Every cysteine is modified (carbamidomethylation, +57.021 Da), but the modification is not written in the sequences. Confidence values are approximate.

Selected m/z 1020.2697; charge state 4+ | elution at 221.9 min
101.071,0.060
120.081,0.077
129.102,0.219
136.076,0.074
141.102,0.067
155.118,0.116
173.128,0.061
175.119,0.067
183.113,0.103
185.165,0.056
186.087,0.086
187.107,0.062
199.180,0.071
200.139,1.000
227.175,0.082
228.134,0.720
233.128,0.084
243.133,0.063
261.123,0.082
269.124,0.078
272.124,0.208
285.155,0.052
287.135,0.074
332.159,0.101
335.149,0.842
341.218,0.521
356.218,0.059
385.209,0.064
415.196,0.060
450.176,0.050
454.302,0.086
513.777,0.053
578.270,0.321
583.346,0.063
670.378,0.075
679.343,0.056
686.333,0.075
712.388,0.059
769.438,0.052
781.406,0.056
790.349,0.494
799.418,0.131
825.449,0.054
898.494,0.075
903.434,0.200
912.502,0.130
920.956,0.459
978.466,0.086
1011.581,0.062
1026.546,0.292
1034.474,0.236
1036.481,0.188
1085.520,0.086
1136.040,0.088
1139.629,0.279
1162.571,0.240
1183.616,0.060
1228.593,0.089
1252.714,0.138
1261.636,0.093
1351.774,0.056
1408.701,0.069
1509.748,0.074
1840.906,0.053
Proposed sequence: NIILEEGKEILVGDVGQTVDDPYATFVKMLPDKDCR
Posterior probability: 99%
Chemical formula: C179H289N45O59S2 | Theoretical neutral mass: 4077.0439 Da | Error: +1.4 ppm | Matched intensity: 82% | Bond coverage: 24 of 35 | Residues whose order the peaks leave open: N1-I2, G7-E9, G13-Q17, V19-D20, P22-A24, P31-D32
Assigned peaks:
- y1, 175.119
- y2, 335.149
- y3, 450.176
- y4, 578.270
- y6, 790.349
- y7, 903.434
- y8, 1034.474
- y9, 1162.571
- y10, 1261.636
- y11, 1408.701
- y12, 1509.748
- y15, 1840.906
- y15²⁺, 920.956
- y16²⁺, 978.466
- y18²⁺, 1085.520
- y19²⁺, 1136.040
- b2, 228.134
- b3, 341.218
- b4, 454.302
- b5, 583.346
- b6, 712.388
- b9, 1026.546
- b9²⁺, 513.777
- b10, 1139.629
- b11, 1252.714
- b12, 1351.774
- a2, 200.139
- int. GQ, 186.087
- int. II-CO, 199.180
- int. II, 227.175
- int. PY-CO, 233.128
- int. LE, 243.133
- int. PY, 261.123
- int. GQT-H2O, 269.124
- int. VGD, 272.124
- int. VGQ, 285.155
- int. GQT, 287.135
- int. PYA, 332.159
- int. ILE, 356.218
- int. LVGD, 385.209
- int. PYATFV, 679.343
- imm(Q), 101.071
- imm(F), 120.081
- imm(Y), 136.076

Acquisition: organism=Homo sapiens. Sample conditions: material: peripheral blood mononuclear cells; treatment: untreated control; extract: cytoplasmic proteins; method: LC-MS/MS, Q Exactive. The proteins underwent trypsin digestion. The technique used to fragment the peptides was HCD.